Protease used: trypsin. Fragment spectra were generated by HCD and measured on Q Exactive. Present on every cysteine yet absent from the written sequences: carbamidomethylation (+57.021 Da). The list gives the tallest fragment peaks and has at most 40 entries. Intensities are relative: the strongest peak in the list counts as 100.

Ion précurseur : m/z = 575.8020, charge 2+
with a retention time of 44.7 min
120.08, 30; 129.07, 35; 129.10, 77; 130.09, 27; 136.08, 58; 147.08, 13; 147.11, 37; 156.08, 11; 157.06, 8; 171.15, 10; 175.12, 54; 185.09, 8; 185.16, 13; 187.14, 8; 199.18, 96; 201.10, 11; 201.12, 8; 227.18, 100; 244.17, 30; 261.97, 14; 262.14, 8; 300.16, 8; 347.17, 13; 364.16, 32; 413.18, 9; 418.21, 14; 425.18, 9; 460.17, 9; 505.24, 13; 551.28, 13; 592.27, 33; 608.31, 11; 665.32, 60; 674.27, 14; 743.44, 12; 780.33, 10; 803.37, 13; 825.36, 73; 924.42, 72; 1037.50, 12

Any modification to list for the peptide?
No.

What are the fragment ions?
147.11 (y1 +K) | 551.28 (y5) | 608.31 (y6 +G) | 665.32 (y7 +G) | 825.36 (y8 +C) | 413.18 (y8^2) | 924.42 (y9 +V) | 1037.50 (y10 +L) | 227.18 (b2 +IL) | 129.10 (y1-18) | 130.09 (y1-17) | 199.18 (a2) | 185.09 (PS internal) | 136.08 (Imm-Y)

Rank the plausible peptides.
ILVCGGPSGYK (0.99)

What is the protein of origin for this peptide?
Subtilisin-like protease SBT4.12 (SBT4.12, Q8L7D2), residues 389 to 399 (not unique: other genes encoding it, 4).

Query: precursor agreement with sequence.
The calculated value is m/z 575.7999, and the resulting error is +3.7 ppm.

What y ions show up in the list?
y1, y5, y6, y7, y8, y9 and y10.

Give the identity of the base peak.
The peak at m/z 227.18 is the ion b2, which here means the first 2 residues (IL), charge 1+.